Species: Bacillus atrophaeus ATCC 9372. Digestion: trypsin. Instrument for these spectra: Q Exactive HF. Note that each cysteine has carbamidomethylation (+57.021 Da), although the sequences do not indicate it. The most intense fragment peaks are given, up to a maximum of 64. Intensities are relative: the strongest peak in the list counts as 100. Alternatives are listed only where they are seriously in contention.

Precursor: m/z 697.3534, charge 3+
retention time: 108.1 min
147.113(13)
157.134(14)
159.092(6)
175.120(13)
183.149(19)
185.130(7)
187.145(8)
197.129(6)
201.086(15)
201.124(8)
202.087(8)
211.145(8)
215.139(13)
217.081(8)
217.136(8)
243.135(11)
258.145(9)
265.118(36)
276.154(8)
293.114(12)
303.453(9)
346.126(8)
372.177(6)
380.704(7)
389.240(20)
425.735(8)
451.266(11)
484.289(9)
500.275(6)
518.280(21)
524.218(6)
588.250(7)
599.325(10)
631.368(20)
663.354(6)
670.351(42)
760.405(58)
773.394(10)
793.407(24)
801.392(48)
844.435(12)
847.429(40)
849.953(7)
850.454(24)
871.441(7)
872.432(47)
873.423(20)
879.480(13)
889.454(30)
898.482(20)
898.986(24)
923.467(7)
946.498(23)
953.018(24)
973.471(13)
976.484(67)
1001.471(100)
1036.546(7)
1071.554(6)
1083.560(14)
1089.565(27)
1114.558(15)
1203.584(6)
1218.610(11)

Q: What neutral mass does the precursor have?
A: 2089.038 Da, calculated as (m/z − 1.00728) × 3.

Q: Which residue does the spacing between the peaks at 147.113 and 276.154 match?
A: Gap of 129.041 observed, consistent with residue mass 129.043 for glutamate (E).

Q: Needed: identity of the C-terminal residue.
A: Lysine, i.e. K.

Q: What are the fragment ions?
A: 147.113: y1 +K, 276.154: y2 +E, 389.240: y3 +L, 518.280: y4 +E, 631.368: y5 +I, 760.405: y6 +E, 380.704: y6²⁺, 889.454: y7 +E, 976.484: y8 +S, 1089.565: y9 +L, 1218.610: y10 +E, 484.289: b4, 670.351: b6 +GE, 801.392: b7 +M, 872.432: b8 +A, 1001.471: b9 +E, 1114.558: b10 +L, 258.145: y2-H2O, 500.275: y4-H2O, 871.441: y7-H2O, 1071.554: y9-H2O, 773.394: a7, 844.435: a8, 973.471: a9, 201.086: int. AE, 201.124: int. LS, 215.139: int. EL-CO, 217.081: int. SE, 243.135: int. EL, 346.126: int. SEE, 372.177: int. EEI

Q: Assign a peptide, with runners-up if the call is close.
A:
#1 VRIDGEMAELSEEIELEK	0.90

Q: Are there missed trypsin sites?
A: The enzyme failed to cut after R2, giving a count of 1.

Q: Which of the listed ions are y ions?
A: y1, y2, y3, y4, y5, y6, y7, y8, y9 and y10.

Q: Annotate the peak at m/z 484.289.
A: m/z 484.289 is assigned as b4, that is, the first 4 residues (VRID), charge 1+.